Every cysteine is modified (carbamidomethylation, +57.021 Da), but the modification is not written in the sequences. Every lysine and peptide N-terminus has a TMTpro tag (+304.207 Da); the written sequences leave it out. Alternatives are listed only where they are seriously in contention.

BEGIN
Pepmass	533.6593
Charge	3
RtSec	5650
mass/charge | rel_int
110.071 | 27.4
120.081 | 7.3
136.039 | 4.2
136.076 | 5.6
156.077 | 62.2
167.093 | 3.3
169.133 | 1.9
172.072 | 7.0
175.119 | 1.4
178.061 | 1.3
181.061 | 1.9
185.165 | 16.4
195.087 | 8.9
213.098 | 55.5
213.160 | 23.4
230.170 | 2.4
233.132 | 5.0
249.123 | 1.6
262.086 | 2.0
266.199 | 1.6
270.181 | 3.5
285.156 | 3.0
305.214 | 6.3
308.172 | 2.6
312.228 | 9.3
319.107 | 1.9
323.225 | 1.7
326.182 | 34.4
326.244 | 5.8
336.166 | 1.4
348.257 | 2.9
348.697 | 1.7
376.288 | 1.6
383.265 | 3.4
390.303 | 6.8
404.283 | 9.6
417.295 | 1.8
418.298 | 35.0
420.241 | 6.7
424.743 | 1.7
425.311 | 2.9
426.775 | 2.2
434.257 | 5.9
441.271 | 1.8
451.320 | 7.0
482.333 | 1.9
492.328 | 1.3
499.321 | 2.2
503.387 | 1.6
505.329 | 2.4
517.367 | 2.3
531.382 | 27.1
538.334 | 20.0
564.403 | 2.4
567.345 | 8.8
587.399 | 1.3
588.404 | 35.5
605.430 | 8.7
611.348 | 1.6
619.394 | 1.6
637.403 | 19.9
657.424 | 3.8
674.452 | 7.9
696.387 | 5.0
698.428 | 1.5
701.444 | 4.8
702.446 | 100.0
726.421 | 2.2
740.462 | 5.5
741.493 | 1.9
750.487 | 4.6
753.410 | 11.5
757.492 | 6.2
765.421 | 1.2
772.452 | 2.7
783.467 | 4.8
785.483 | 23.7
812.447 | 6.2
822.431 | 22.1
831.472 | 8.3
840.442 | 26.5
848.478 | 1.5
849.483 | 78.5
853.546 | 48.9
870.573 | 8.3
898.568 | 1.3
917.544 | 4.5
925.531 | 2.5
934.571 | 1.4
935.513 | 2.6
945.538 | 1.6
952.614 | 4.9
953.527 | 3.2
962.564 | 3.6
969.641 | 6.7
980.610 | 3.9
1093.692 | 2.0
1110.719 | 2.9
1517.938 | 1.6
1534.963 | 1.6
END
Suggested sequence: LLGNM(ox)IVIVLGH
Chance of being right: 99%
Modifications: oxidation on M5
Molecular formula: C67[13C]7H128N16[15N]2O18S
Calculated mass: 1597.9550 Da
Precursor error: +0.7 ppm
Explained intensity: 67%
Cleavages seen: 10 of 11
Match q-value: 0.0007
Specificity: one end was not made by the enzyme
Stretches of unproven order: I8-V9
Annotated peaks:
b4: 702.446
b5: 849.483
y1: 156.077
y2: 213.098
b3: 588.404
b1: 418.298
y3: 326.182
immonium H: 110.071
b2: 531.382
b5-CH4SO: 785.483
int. IV: 213.160
y5: 538.334
y6: 637.403
int. IV-CO: 185.165
int. VIV: 312.228
y2-H2O: 195.087
b5-H2O: 831.472
a4: 674.452
int. GN: 172.072
a1: 390.303
cleaved tag: 305.214
int. IVI: 326.244
y7: 750.487
b6: 962.564
int. VLG: 270.181
int. IVLG: 383.265
int. LGN: 285.156
int. IVIV: 425.311
b8-CH4SO: 1110.719
y3-H2O: 308.172
int. NM(ox): 262.086
int. GNM(ox): 319.107
b6-NH3: 945.538
a2: 503.387
a6: 934.571
b6-CH4SO: 898.568

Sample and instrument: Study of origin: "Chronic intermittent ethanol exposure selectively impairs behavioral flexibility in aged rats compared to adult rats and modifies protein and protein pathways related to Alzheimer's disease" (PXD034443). Species: Rattus norvegicus. Sample conditions: material: hippocampus; time: young adult (8 weeks old at start); tmt mix: ethanol gavage and water gavage rats; fraction: 20. The enzyme used for digestion was trypsin. Measured on Q Exactive HF.